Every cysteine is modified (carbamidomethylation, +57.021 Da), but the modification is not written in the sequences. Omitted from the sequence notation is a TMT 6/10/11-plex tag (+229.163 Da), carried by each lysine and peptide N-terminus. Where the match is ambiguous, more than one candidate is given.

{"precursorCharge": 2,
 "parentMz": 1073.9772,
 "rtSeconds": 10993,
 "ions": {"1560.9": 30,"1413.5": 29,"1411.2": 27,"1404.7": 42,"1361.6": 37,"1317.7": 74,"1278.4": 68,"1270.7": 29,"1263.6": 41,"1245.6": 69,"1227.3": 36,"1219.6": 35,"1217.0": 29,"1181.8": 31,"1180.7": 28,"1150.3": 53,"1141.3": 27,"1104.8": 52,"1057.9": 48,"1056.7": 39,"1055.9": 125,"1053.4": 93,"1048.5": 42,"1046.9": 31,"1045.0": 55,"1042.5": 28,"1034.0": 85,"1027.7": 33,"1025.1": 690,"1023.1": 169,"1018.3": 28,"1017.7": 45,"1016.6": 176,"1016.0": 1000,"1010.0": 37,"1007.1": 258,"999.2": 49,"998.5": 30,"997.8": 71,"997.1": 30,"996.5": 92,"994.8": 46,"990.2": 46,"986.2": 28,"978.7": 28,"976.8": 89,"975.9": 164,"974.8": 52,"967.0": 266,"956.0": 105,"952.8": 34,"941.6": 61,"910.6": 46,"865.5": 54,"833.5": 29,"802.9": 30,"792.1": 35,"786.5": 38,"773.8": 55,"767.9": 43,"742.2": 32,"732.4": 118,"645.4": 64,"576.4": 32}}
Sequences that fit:
* SATSS[+79.9663]SPGS[+79.9663]PIHSLETSL (confidence 40%)
* SATSSS[+79.9663]PGS[+79.9663]PIHSLETSL (confidence 35%)
* SATS[+79.9663]SSPGS[+79.9663]PIHSLETSL (confidence 5%)
* something unlisted (confidence 20%)
Too few site-determining ions to place the modification firmly.
Observed mass: 2145.940 Da
What each peak is under the best match:
prec-H3PO4^2 1025.1
b6-H3PO4 732.4
b16-H2O^2 956.0
b9-H3PO4 1053.4
y9 996.5
y12 1317.7
b5-H3PO4 645.4
y13 1404.7
b11-H3PO4 1263.6
b11 1361.6
y12-H3PO4 1219.6
b4 576.4

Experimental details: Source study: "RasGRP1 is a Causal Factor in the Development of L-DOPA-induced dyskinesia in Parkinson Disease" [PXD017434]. The sample under study is from Mus musculus. The protease here was trypsin. Instrument: Orbitrap Fusion, CID. Expect fragment mass errors of up to 0.5 m/z.